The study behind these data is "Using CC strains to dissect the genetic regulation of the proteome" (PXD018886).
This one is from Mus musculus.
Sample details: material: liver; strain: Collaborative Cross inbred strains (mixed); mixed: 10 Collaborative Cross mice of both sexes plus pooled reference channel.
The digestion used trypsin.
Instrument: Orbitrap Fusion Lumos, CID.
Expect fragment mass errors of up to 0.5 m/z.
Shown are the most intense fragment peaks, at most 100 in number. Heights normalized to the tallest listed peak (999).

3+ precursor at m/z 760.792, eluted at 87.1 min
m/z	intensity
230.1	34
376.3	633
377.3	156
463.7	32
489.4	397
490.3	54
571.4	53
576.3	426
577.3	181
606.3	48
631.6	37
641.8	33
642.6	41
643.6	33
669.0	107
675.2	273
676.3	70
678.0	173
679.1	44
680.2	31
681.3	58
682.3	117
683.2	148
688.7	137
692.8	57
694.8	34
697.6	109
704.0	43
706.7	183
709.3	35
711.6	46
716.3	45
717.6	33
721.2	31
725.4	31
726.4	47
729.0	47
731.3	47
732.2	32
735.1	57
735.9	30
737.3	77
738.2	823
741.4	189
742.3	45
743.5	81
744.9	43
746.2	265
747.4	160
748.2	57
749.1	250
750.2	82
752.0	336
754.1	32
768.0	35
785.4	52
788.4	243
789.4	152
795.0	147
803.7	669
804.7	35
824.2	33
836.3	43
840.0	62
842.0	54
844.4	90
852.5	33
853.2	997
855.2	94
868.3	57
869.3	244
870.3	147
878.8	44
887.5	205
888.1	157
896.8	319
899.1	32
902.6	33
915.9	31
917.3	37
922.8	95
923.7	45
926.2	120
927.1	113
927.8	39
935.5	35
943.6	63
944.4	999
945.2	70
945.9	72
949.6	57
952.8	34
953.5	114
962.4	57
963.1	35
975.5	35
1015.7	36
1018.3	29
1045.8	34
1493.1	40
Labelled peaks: y1 at 376.3 | y2 at 489.4 | y3 at 576.3 | y4 at 675.2 | y5 at 788.4 | y6 at 887.5 | y8 at 1045.8 | y11++ at 678.0 | y12++ at 706.7 | y15++ at 855.2 | b3 at 571.4 | b5 at 741.4 | b6 at 869.3 | b14++ at 803.7 | b15++ at 853.2 | b16++ at 896.8 | y11-H2O++ at 669.0 | b6-NH3 at 852.5 | b12-H2O++ at 688.7 | b13-H2O++ at 738.2 | b17-H2O++ at 944.4 | b12++ or y12-H2O++ at 697.6 | y1 isotope at 377.3 | y2 isotope at 490.3 | y3 isotope at 577.3 | y4 isotope at 676.3 | b5 isotope at 742.3 | y5 isotope at 789.4 | b6 isotope at 870.3
Putative peptide: (+229.16)-EVIAVQGPPDGTVLVSIK(+229.16)
Estimated confidence: 0.99
Mods: a TMT 6/10/11-plex tag on the N-terminus and a TMT 6/10/11-plex tag on K18 | Molecular formula: C98[13C]8H180N22[15N]2O30 | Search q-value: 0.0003